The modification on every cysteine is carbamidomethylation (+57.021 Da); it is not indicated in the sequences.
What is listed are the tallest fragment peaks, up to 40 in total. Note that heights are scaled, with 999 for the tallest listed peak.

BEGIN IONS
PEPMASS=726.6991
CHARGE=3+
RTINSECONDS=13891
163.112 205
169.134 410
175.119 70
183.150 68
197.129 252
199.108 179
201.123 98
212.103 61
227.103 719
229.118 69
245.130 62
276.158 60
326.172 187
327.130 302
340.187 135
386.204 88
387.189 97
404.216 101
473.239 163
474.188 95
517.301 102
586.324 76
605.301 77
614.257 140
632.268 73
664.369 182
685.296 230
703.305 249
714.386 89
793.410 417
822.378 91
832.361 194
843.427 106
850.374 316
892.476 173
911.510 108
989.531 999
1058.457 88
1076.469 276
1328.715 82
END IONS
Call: PGGDFGTAFPEIPVEFLQEK 0.99
Formula: C102H148N22O31; Theoretical neutral mass: 2177.0681 Da; Backbone bonds with an ion: 13 of 19; Protein match: Huntingtin (HTT, P42858); Protein positions: 2424-2443; Neutral mass: 2177.075 Da; Residues whose order the peaks leave open: P1-G3, F5-T7, P10-E11, E19-K20
Fragment ions:
y2+ 276.16
y3+ 404.22
y4+ 517.30
y5+ 664.37
y6+ 793.41
y7+ 892.48
y8+ 989.53
y11+ 1328.72
b3+ 212.10
b4+ 327.13
b7+ 632.27
b8+ 703.31
b9+ 850.37
b11+ 1076.47
y3-H2O+ 386.20
y3-NH3+ 387.19
b7-H2O+ 614.26
b8-H2O+ 685.30
b9-H2O+ 832.36
b11-H2O+ 1058.46
a9+ 822.38
internal-PV-CO 169.13
internal-PV 197.13
internal-PE-CO 199.11
internal-VE-CO 201.12
internal-PE 227.10
internal-VE 229.12
internal-FP 245.13
internal-PVE 326.17
internal-PEI 340.19
internal-PVEF 473.24
internal-PVEFL 586.32
internal-PVEFLQ 714.39

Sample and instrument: The material is from Homo sapiens. Sample details: material: cell line; strain: JHOS2. Digestion of the proteins employed trypsin. Acquired with HCD fragmentation.